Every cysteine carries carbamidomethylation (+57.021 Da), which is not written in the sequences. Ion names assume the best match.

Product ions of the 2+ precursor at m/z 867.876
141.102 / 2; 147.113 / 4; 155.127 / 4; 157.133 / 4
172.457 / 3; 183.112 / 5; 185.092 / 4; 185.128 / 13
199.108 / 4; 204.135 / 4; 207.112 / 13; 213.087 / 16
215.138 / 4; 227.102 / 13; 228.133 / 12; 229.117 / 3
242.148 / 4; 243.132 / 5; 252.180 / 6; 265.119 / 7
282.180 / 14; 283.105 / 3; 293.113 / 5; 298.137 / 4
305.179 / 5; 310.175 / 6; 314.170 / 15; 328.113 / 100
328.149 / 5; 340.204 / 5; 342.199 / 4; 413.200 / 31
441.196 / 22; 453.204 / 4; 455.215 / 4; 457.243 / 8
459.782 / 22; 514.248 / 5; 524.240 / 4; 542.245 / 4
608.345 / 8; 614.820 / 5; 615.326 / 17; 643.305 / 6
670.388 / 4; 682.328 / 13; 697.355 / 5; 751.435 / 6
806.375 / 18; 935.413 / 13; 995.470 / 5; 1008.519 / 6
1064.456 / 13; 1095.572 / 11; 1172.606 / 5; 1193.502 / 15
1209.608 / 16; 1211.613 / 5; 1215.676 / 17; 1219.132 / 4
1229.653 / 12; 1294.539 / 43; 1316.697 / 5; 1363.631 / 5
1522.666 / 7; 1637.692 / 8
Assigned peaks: y1 at 147.113, y2 at 310.175, y3 at 457.243, y5 at 643.305, y6 at 806.375, y7 at 935.413, y8 at 1064.456, y9 at 1193.502, y10 at 1294.539, y12 at 1522.666, y13 at 1637.692, b2 at 213.087, b3 at 328.113, b4 at 441.196, b5 at 542.245, b5-H2O at 524.240, a2 at 185.092, a4 at 413.200, a5 at 514.248, internal-IT at 215.138, internal-DI at 229.117, internal-EY-CO at 265.119, internal-EY at 293.113
Possible sequences:
- PDDITQ[+0.9840]EEYGEFYK - firm, 99%
Elemental formula: C78H107N15O30 | From protein: Heat shock protein HSP 90-beta (HSP90AB1, P08238) | Location: 293-306 | Neutral mass: 1733.737 Da

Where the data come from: Sample species: Homo sapiens. Sample conditions: strain: U2OS; material: whole cell lysate; method: SILAC (light vs heavy arginine), Q Exactive Top10 DDA. Fragmented using HCD.